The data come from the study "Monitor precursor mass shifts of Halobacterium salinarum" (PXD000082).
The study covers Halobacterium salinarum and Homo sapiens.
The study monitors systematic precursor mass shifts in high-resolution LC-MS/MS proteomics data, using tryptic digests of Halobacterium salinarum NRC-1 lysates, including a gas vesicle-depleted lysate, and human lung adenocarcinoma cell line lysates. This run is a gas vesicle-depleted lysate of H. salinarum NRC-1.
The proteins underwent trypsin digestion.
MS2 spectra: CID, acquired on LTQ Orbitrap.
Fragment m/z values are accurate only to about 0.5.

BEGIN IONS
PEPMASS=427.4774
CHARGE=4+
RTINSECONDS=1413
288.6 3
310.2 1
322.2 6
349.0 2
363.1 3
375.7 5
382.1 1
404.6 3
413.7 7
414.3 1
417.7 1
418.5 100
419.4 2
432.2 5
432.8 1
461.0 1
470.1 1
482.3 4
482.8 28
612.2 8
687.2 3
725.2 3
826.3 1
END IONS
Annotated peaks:
- y7+++, 288.6
- y6++, 375.7
- b8-H2O++, 413.7
- y7++, 432.2
- y4, 482.3
- y8++, 482.8
- b6-H2O, 612.2
Candidate peptides:
1. EAAKDDLTIMHPLPR, 0.90
Mods: none | Chemical formula: C74H123N21O23S | Theoretical neutral mass: 1705.8821 Da | Bond coverage: 4 of 14 | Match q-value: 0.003 | From protein: Aspartate carbamoyltransferase catalytic subunit (pyrB, Q9HHN4) | Location: 252-266 | Species: Halobacterium salinarum | Cleavage: one end was not made by the enzyme